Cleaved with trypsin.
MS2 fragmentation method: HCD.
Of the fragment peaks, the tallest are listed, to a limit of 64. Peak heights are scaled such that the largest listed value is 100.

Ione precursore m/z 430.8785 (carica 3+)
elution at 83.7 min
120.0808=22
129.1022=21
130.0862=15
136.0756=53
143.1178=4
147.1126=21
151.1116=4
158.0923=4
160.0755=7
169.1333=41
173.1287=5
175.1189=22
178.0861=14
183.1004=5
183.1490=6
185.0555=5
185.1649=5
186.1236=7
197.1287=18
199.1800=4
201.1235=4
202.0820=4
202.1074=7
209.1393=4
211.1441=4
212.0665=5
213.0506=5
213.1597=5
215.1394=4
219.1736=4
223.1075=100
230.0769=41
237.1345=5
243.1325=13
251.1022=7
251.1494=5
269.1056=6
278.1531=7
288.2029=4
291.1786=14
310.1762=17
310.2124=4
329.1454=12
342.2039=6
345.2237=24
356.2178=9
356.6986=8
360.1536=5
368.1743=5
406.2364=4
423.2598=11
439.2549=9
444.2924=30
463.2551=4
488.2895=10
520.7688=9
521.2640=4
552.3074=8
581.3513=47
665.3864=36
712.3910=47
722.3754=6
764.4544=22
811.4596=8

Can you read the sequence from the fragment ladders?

The precursor sits at m/z 430.8785 with charge 3+, so the neutral mass is 1289.614 Da.

y-ion ladder, read starting at the C-terminus, from H2O plus a proton (19.018):
y1 175.1189: +156.1011 = R
y2 288.2029: +113.0840 = L/I
y3 345.2237: +57.0208 = G
y4 444.2924: +99.0687 = V
y5 581.3513: +137.0589 = H
y6 712.3910: +131.0397 = M
y7 811.4596: +99.0686 = V
End of the y ladder to MH+: 479.16 = residues left unassigned

From these steps alone: [gap 479.16]VMHVGLR. Leu and Ile weigh the same, so both are written L.

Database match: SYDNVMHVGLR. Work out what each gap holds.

SYDN weighs 479.165, for the gap of 479.16.
The whole peptide comes to 1289.619 Da, against 1289.614 measured.

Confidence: almost certain
Fragment matches:
136.08  imm Y
158.09  y1-NH3+
175.12  y1+
202.08  internal DN-CO
209.14  internal HV-CO
223.11  a2+
230.08  internal DN
237.13  internal HV
251.10  b2+
269.11  internal MH
288.20  y2+
291.18  y5++
329.15  internal DNV
345.22  y3+
356.70  y6++
368.17  internal VMH
406.24  y7++
444.29  y4+
463.26  y8++
520.77  y9++
581.35  y5+
712.39  y6+
811.46  y7+